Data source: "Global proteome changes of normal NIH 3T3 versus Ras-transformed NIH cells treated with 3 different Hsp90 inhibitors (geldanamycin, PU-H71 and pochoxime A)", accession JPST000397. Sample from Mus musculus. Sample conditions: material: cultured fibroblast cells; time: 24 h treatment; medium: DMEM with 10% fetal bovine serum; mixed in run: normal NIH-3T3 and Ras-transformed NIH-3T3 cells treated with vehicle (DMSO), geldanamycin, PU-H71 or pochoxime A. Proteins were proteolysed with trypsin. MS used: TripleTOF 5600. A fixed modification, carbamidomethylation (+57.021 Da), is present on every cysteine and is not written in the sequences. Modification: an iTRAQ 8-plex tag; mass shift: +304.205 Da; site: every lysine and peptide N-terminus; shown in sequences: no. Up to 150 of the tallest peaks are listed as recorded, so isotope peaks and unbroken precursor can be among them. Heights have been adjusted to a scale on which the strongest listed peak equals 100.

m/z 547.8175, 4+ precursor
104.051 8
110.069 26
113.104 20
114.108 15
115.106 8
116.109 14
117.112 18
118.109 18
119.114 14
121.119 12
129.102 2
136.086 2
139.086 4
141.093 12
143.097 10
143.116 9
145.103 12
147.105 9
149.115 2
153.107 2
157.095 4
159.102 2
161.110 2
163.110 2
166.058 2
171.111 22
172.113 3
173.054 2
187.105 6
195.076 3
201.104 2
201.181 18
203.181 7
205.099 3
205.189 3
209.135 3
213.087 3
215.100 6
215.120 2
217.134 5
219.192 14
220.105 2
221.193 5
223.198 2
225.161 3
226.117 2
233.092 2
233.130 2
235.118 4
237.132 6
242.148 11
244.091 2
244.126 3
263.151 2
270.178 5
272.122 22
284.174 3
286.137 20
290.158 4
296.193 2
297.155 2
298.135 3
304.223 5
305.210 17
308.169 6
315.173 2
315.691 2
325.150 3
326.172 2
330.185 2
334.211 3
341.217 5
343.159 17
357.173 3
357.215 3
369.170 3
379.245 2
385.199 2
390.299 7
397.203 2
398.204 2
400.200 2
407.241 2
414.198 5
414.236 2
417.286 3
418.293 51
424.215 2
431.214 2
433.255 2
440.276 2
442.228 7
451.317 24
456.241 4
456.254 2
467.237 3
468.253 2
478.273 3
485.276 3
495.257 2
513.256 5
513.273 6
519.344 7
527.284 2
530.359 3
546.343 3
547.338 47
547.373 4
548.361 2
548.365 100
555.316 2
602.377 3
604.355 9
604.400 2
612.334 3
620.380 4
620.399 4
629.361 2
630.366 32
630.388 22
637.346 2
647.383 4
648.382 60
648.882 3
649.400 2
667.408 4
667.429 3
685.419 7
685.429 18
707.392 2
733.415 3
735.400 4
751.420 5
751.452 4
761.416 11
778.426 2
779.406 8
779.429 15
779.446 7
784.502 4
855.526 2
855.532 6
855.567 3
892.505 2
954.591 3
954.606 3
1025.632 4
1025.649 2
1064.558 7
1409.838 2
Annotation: {"451.317": "y1", "685.429": "y3", "784.502": "y4", "855.532": "y5", "954.606": "y6", "1025.632": "y7", "620.380": "y9^2", "1409.838": "y11", "418.293": "b1", "648.382": "b3", "779.429": "b4", "892.505": "b5", "1064.558": "b7", "530.359": "y2-H2O", "630.366": "b3-H2O", "761.416": "b4-H2O", "390.299": "a1", "519.344": "a2", "620.399": "a3", "242.148": "AVA internal", "270.178": "VAV internal", "272.122": "GDV internal", "286.137": "LGD internal", "308.169": "AVH internal", "341.217": "VAVA internal", "343.159": "GDVA internal", "407.241": "VAVH internal", "104.051": "Imm-M", "110.069": "Imm-H", "305.210": "whole tag", "113.104": "tag reporter", "114.108": "tag reporter", "115.106": "tag reporter", "116.109": "tag reporter", "117.112": "tag reporter", "118.109": "tag reporter", "119.114": "tag reporter", "121.119": "tag reporter"}
Best match: IETMLGDVAVAVHPK
Match confidence: near certain
PTMs: only the fixed ones; Formula: C84[13C]14H166N24[15N]2O27S; Monoisotopic mass: 2187.2547 Da; Mass error: -6.3 ppm; Explained intensity: 47%; Bond coverage: 12 of 14; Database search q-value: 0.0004; Protein: Valine--tRNA ligase (Vars1, Q9Z1Q9); Protein positions: 537-551; Taxon: Mus musculus; Neutral mass: 2187.241 Da